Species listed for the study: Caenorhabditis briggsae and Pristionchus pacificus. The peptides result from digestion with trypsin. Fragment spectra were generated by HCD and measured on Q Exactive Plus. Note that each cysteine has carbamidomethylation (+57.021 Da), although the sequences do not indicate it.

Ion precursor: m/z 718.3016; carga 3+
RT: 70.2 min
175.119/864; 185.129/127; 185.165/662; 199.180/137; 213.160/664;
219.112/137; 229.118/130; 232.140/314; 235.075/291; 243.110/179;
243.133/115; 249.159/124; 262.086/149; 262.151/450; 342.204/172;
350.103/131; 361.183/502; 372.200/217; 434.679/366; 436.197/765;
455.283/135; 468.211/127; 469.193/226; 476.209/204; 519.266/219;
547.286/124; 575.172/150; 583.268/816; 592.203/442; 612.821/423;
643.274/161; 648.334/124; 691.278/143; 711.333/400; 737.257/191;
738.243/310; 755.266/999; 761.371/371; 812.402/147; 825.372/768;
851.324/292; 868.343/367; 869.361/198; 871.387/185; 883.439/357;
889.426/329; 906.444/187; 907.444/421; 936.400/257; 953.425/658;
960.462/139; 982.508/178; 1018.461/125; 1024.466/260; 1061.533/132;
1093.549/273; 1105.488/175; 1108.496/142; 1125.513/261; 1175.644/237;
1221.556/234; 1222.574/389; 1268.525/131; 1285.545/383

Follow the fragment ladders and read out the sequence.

Precursor (3+) at m/z 718.3016: neutral mass 2151.883 Da.

y series from the C-terminal end, starting value H2O + H+ (19.018):
y1 175.119: +156.101 = R
y2 232.140: +57.021 = G
y4 436.197: +204.057 = a gap, perhaps G + M(+15.99)
y5 583.268: +147.071 = F
y6 711.333: +128.065 = Q
y7 825.372: +114.039 = N
y8 953.425: +128.053 = Q
y9 1024.466: +71.041 = A
y10 1125.513: +101.047 = T
y11 1285.545: +160.032 = C(+57.02)
Delta mass, final y ion to intact peptide (MH+): 867.35 = a gap (residues unknown)

Series: b; read from: N-terminus; start: a proton (1.007):
b2 235.075: +234.068 = a gap, perhaps M(+15.99) + S
b3 350.103: +115.028 = D
b? 592.203: +242.100 = a gap, perhaps N + Q
b? 755.266: +163.063 = Y
b? 868.343: +113.077 = L/I

These steps get as far as <gap 234.068>D<gap 242.100>YLCTAQNQF<gap 204.057>GR, leaving the gaps open. L stands for leucine or isoleucine, which have the same mass.

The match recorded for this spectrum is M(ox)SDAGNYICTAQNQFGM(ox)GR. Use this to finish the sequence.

234.068: M(ox)S, 234.067 by calculation
242.100: AGN, 242.102 by calculation
204.057: GM(ox), 204.057 by calculation
Its calculated mass is 2151.877 Da, and the precursor gives 2151.883.

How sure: secure, 99%
Annotated peaks: 175.119 y1; 232.140 y2; 235.075 b2; 243.110 int QN; 262.086 int CT; 350.103 b3; 372.200 y4-CH4SO; 436.197 y4; 519.266 y5-CH4SO; 575.172 b6-NH3; 583.268 y5; 592.203 b6; 643.274 y11²⁺; 711.333 y6; 737.257 b7-H2O; 738.243 b7-NH3; 755.266 b7; 761.371 y7-CH4SO; 825.372 y7; 851.324 b8-NH3; 868.343 b8; 889.426 y8-CH4SO; 936.400 y8-NH3; 953.425 y8; 960.462 y9-CH4SO; 1024.466 y9; 1108.496 y10-NH3; 1125.513 y10; 1268.525 y11-NH3; 1285.545 y11